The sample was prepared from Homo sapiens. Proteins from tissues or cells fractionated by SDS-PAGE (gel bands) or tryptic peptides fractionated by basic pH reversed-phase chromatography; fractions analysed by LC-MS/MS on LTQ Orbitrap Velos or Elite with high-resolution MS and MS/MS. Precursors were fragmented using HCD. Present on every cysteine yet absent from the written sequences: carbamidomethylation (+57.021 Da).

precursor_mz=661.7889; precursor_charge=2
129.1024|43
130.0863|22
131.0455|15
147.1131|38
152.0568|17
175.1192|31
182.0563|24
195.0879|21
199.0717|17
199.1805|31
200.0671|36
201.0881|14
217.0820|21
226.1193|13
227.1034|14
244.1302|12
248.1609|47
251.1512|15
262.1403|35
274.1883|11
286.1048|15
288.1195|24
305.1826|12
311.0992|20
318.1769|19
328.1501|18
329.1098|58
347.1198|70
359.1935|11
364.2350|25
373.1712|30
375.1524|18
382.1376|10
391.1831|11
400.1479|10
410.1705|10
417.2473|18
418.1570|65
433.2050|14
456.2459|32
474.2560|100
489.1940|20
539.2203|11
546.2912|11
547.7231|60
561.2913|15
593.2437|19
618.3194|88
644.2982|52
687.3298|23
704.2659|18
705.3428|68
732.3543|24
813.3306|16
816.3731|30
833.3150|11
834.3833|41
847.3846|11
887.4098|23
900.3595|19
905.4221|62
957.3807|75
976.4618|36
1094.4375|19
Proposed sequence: (carb)-SSEAAESGSPETK
How sure: 0.99
Alternative assignments: none found
Elemental formula: C51H83N15O26
Precursor mass error: -0.1 ppm
Share of listed intensity explained: 53%
Observed mass: 1321.563 Da
Residues whose order the peaks leave open: S2-E3, S7-G8, P10-E11
Labelled peaks:
129.1024|43 y1-H2O
130.0863|22 y1-NH3
131.0455|15 b1
147.1131|38 y1
152.0568|17 ?
175.1192|31 ?
182.0563|24 ?
195.0879|21 ?
199.0717|17 internal SE-H2O
199.1805|31 ?
200.0671|36 b2-H2O
201.0881|14 internal EA
217.0820|21 internal SE
226.1193|13 ?
227.1034|14 internal PE
244.1302|12 ?
248.1609|47 y2
251.1512|15 ?
262.1403|35 ?
274.1883|11 ?
286.1048|15 ?
288.1195|24 internal SEA
305.1826|12 ?
311.0992|20 ?
318.1769|19 ?
328.1501|18 internal PET
329.1098|58 b3-H2O
347.1198|70 b3
359.1935|11 y3-H2O
364.2350|25 ?
373.1712|30 ?
375.1524|18 ?
382.1376|10 ?
391.1831|11 ?
400.1479|10 b4-H2O
410.1705|10 ?
417.2473|18 ?
418.1570|65 b4
433.2050|14 ?
456.2459|32 y4-H2O
474.2560|100 y4
489.1940|20 b5
539.2203|11 ?
546.2912|11 ?
547.7231|60 ?
561.2913|15 y5
593.2437|19 ?
618.3194|88 ?
644.2982|52 ?
687.3298|23 y7-H2O
704.2659|18 ?
705.3428|68 y7
732.3543|24 ?
813.3306|16 ?
816.3731|30 y8-H2O
833.3150|11 ?
834.3833|41 y8
847.3846|11 ?
887.4098|23 y9-H2O
900.3595|19 ?
905.4221|62 y9
957.3807|75 ?
976.4618|36 y10
1094.4375|19 ?
Likely co-fragmented peptide: IIHGSGYSDEDK (2+, m/z 660.81): y2 262.14, b3 364.24, y3 391.18, y5 593.24, y7 813.33, y8 900.36, y9 957.38, y10 1094.44